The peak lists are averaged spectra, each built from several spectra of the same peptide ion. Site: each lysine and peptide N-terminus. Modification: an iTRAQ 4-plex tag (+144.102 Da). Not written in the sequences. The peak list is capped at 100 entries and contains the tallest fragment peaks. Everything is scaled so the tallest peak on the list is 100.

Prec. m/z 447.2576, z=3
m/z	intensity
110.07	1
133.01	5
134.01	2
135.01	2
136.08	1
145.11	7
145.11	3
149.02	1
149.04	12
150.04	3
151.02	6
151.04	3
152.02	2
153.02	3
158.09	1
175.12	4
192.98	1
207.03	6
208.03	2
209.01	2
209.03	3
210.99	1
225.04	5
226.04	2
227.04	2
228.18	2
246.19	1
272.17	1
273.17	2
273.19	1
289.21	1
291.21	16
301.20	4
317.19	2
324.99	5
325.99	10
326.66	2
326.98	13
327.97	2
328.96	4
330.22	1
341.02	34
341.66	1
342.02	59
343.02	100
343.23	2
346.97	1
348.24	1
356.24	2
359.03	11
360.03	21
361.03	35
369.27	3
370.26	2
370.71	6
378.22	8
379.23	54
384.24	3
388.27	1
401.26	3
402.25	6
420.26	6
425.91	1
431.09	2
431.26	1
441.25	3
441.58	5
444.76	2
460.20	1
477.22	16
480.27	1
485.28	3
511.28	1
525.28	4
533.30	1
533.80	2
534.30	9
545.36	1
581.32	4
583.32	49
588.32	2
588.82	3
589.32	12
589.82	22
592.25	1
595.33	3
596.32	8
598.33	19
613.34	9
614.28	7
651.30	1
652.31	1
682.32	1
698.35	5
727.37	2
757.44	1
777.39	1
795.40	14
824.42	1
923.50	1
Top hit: QKPDYEK
Match probability: 0.99
Not ruled out: none
PTMs: only the fixed ones | Molecular formula: C52[13C]9H98N13[15N]3O17 | Order not shown by the fragments: none
Fragment assignments: 136.08 is Y immonium, 145.11 is intact tag, 273.17 is b1, 273.19 is b2 2+, 291.21 is y1, 370.71 is b4-NH3 2+, 379.23 is b4 2+, 402.25 is y2-H2O, 420.26 is y2, 441.25 is prec-H2O 3+, 441.58 is prec-NH3 3+, 485.28 is internal-KPD, 525.28 is b6 2+, 534.30 is y6 2+, 545.36 is b2, 583.32 is y3, 698.35 is y4, 757.44 is b4, 777.39 is y5-H2O, 795.40 is y5

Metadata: The sample comes from Plasmodium falciparum. Fragmentation mode: HCD.